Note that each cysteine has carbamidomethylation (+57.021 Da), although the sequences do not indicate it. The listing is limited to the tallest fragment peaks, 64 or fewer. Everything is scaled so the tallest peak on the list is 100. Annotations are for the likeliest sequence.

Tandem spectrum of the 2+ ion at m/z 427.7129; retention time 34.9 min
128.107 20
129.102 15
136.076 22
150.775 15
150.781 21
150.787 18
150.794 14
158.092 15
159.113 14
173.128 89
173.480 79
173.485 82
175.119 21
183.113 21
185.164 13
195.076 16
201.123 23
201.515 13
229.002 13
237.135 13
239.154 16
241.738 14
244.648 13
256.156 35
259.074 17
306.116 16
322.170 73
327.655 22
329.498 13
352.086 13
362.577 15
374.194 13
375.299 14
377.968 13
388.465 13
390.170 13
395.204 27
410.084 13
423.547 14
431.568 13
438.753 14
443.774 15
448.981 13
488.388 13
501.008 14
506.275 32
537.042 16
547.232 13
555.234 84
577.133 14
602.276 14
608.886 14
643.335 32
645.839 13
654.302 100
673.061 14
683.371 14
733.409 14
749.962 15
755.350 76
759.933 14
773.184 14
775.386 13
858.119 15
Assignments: 175.119 -> y1, 395.204 -> y3, 555.234 -> y4, 654.302 -> y5, 327.655 -> y5 2+, 755.350 -> y6, 201.123 -> b2, 158.092 -> y1-NH3, 183.113 -> b2-H2O, 173.128 -> a2, 136.076 -> immonium Y
Suggested sequence: VTVCGYR (99%)
Formula: C36H59N11O11S
Calculated mass: 853.4116 Da
Backbone bonds with an ion: 5 of 6
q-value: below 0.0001
Source protein: Peptidase M11 gametolysin domain-containing protein (CHLRE_05g232600v5, A0A2K3DRV8)
Position in protein: 517-523
Protein's organism: Chlamydomonas reinhardtii
Measured neutral mass: 853.411 Da
Order not fixed by the main ion series: G5-Y6

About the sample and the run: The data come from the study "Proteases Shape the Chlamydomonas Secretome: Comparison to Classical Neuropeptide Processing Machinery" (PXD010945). Derived from Chlamydomonas reinhardtii. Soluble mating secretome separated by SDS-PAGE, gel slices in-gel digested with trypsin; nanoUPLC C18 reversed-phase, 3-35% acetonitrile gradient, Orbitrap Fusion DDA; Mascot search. Sample details: material: soluble secretome of mating gametes; extract: SDS-PAGE gel slice, tryptic digest. The enzyme used for digestion was trypsin. Instrument: Orbitrap Fusion, HCD.